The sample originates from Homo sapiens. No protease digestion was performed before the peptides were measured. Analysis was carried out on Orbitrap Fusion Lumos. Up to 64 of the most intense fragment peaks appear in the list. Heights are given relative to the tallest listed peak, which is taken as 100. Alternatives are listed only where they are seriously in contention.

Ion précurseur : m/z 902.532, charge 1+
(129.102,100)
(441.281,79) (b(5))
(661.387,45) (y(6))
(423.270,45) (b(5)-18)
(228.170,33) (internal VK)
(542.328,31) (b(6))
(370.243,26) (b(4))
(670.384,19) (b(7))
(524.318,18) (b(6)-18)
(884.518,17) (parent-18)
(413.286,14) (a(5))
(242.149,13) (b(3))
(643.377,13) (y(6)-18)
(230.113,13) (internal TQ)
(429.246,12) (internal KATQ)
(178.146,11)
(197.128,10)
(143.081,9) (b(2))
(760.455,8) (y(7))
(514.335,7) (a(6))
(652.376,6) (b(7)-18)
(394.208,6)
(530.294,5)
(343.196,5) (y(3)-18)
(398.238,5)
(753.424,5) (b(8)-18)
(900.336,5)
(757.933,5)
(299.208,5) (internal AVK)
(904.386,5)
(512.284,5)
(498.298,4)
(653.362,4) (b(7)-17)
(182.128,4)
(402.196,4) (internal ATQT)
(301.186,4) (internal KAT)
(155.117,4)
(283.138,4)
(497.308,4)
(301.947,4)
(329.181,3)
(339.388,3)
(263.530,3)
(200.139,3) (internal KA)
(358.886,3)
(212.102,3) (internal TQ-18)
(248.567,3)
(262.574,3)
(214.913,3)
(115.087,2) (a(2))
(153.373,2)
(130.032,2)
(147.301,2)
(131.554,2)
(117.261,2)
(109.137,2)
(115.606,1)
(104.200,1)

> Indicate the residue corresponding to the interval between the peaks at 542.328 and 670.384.
The separation is 128.056, consistent with glutamine (Q) at residue mass 128.059.

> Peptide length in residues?
The peptide has 9 residues.

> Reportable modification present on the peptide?
No, there is none to report.

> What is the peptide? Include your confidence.
1. AAVKATQTL - 0.99

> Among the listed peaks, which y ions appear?
y6 and y7.

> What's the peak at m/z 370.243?
m/z 370.243 is labelled b(4), which refers to the first 4 residues (AAVK), charge 1+.

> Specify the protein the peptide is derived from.
Mitotic deacetylase-associated SANT domain protein (MIDEAS, Q6PJG2), residues 966 to 974.